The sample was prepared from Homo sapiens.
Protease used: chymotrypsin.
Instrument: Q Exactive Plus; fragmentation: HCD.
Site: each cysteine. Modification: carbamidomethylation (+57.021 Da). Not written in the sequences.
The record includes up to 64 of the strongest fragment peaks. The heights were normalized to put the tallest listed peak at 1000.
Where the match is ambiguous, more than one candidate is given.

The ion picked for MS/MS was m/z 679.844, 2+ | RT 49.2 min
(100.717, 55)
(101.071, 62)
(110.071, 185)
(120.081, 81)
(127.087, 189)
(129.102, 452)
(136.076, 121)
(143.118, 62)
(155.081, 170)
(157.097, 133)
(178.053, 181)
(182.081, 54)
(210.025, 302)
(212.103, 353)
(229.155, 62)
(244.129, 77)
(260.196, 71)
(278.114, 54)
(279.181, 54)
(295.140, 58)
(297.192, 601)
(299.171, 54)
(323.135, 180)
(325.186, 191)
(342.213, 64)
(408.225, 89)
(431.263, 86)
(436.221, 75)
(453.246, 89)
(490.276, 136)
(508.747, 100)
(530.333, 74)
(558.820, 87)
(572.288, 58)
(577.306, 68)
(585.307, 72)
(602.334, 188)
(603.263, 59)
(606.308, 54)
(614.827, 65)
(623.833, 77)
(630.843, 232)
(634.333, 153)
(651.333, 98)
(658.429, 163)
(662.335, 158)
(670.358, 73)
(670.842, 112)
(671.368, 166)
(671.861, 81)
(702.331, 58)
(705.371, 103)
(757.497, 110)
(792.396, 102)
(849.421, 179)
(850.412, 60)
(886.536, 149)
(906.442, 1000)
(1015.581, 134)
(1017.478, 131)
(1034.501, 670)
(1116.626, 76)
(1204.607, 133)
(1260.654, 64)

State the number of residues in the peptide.
The peptide has 15 residues.

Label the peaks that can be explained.
490.276 -> y4, 577.306 -> y5, 634.333 -> y6, 705.371 -> y7, 792.396 -> y8, 849.421 -> y9, 906.442 -> y10, 1034.501 -> y11, 1204.607 -> y13, 651.333 -> y14²⁺, 155.081 -> b2, 212.103 -> b3, 325.186 -> b4, 453.246 -> b5, 1017.478 -> y11-NH3, 508.747 -> y11-H2O²⁺, 436.221 -> b5-NH3, 127.087 -> a2, 297.192 -> a4, 670.842 -> precursor-H2O²⁺, 299.171 -> internal GLQ, 101.071 -> immonium Q, 120.081 -> immonium F

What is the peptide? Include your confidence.
1. GPGLQGGSAGSPARF 99%

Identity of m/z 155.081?
m/z 155.081 corresponds to b2, i.e. the first 2 residues (GP), charge 1+.

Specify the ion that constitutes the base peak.
The peak at m/z 906.442 is the ion y10, which here means the last 10 residues (GGSAGSPARF), charge 1+.

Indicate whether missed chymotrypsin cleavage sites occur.
The chain stayed uncut after L4, which makes 1.

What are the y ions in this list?
y4, y5, y6, y7, y8, y9, y10, y11, y13 and y14.